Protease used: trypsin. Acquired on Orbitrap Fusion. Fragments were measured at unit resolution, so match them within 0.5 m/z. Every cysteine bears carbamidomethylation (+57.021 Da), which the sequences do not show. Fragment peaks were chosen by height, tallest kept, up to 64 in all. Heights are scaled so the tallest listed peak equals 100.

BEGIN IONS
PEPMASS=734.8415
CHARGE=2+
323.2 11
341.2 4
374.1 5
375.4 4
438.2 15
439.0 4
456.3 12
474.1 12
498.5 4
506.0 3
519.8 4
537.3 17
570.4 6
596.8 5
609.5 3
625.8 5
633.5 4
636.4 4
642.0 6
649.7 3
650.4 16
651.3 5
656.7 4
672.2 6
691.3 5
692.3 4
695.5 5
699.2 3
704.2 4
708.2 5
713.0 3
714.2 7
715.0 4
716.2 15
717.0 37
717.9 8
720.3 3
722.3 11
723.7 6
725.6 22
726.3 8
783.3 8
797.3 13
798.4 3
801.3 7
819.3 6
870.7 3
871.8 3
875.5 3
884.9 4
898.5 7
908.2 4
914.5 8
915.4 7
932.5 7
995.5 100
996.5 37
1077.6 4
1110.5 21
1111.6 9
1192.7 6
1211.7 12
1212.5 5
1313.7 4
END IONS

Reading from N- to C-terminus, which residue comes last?
Histidine (H)

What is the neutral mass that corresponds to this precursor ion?
1467.668 Da = 2 × (m/z − 1.00728).

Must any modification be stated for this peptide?
Negative.

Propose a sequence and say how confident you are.
EGATDPTFIYFAH (confidence 99%)

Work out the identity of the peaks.
b4-H2O = 341.2, y3 = 374.1, b5-H2O = 456.3, b5 = 474.1, y4 = 537.3, y11^2+ = 642.0, y5 = 650.4, y5 iso1 = 651.3, b7 = 672.2, precursor-H2O^2+ = 725.6, y6 = 797.3, y6 iso1 = 798.4, b8-H2O = 801.3, b8 = 819.3, y7 = 898.5, b9-H2O = 914.5, b9 = 932.5, y8 = 995.5, y8 iso1 = 996.5, b10-H2O = 1077.6, y9 = 1110.5, y9 iso1 = 1111.6, y10 = 1211.7, y10 iso1 = 1212.5, b12 = 1313.7

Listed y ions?
y3, y4, y5, y6, y7, y8, y9, y10 and y11.

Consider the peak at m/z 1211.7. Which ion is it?
The peak at m/z 1211.7 is the ion y10, which here means the last 10 residues (TDPTFIYFAH), charge 1+.

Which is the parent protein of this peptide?
TCTP domain-containing protein (KP509_36G052900, A0A8T2QBY6), residues 149 to 161.